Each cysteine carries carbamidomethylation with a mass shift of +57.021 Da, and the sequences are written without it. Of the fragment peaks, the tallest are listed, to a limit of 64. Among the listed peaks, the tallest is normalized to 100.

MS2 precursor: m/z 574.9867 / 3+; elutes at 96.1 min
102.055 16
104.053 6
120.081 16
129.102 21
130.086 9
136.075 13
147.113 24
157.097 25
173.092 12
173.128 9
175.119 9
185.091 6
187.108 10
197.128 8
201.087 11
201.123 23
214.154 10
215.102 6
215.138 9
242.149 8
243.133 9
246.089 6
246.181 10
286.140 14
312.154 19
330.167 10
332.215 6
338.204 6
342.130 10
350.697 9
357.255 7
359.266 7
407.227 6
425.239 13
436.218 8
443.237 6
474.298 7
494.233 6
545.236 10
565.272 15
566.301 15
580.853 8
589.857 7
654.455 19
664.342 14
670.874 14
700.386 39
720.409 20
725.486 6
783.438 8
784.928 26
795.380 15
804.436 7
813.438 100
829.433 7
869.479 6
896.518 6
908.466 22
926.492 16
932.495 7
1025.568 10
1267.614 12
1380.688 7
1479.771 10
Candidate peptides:
1. AEMNVPPSATAPLVVVK, probability 90%
PTMs: none | Theoretical neutral mass: 1721.9386 Da | Precursor error: -0.2 ppm | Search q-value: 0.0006 | Stretches of unproven order: A1-E2, M3-V5, P6-T10, P12-V14
Annotated peaks:
ion	m/z
Imm-E	102.055
Imm-M	104.053
y1-H2O	129.102
y1-NH3	130.086
y1	147.113
a2	173.092
y3^2	173.128
b2	201.087
y2	246.181
b5	545.236
y12-H2O^2	580.853
y12^2	589.857
y6	654.455
y7	725.486
Another precursor seems to contribute: VGEVLRELEPEDLVK (3+), giving b2 157.097, b3 286.140, y3 359.266, y6 700.386, b7 783.438, y7 829.433, b8 896.518, b13 1479.771

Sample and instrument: Proteins were subjected to digestion with trypsin. For these measurements the instrument was Orbitrap Exploris 480 and fragmentation was done by HCD.